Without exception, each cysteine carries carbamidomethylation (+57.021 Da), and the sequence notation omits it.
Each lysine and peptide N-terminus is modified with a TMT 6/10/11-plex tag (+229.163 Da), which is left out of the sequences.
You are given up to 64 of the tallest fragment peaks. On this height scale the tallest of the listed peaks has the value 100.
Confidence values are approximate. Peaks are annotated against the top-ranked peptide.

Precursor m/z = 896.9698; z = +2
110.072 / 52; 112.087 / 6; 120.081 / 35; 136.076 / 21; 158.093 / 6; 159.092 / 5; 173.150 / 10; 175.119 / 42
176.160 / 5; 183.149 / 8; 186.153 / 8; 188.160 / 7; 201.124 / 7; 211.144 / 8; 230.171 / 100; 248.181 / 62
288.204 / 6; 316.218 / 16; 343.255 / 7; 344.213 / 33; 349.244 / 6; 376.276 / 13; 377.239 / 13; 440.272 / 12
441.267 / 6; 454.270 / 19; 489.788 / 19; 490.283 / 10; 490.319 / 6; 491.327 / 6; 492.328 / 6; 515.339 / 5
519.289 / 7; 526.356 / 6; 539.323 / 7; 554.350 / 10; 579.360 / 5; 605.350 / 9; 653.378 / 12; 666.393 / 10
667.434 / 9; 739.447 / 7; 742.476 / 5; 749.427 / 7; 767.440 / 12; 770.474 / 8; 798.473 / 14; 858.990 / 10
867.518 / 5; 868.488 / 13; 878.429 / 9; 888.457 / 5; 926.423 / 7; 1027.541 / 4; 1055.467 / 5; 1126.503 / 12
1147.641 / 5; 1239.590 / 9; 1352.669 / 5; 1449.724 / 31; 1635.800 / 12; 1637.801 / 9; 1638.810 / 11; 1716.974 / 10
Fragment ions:
y1	175.119
y4	490.283
y7	926.423
y8	1055.467
y9	1126.503
y10	1239.590
y11	1352.669
y12	1449.724
b1	344.213
b2	441.267
b3	554.350
b4	667.434
b6	867.518
b7	1027.541
y1-NH3	158.093
a1	316.218
a3	526.356
p-NH3++	888.457
immonium R-NH3	112.087
immonium F	120.081
whole tag	230.171
Candidate: NPLLAECFELMAR, probability 99%
Chemical formula: C76[13C]4H130N19[15N]O22S2; Monoisotopic mass: 1791.9215 Da; Precursor mass error: +2.0 ppm; Cleavages seen: 9 of 12; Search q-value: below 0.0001; Protein match: Magnesium-protoporphyrin IX monomethyl ester [oxidative] cyclase (acsF, Q31LY2); Location: 116-128; Species: Synechococcus elongatus; Residues whose order the peaks leave open: F8-E9, L10-A12

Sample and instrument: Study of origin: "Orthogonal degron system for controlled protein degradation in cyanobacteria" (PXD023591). The biological material was derived from Synechococcus elongatus PCC 7942 = FACHB-805. The sample: strain: PCC 7942; method: TMT labelling, nanoLC-MS/MS Q Exactive HF-X, HCD DDA; mixed conditions: uninduced, 2 h induced, 4 h induced degron system (3 replicates each). Protein cleavage by trypsin.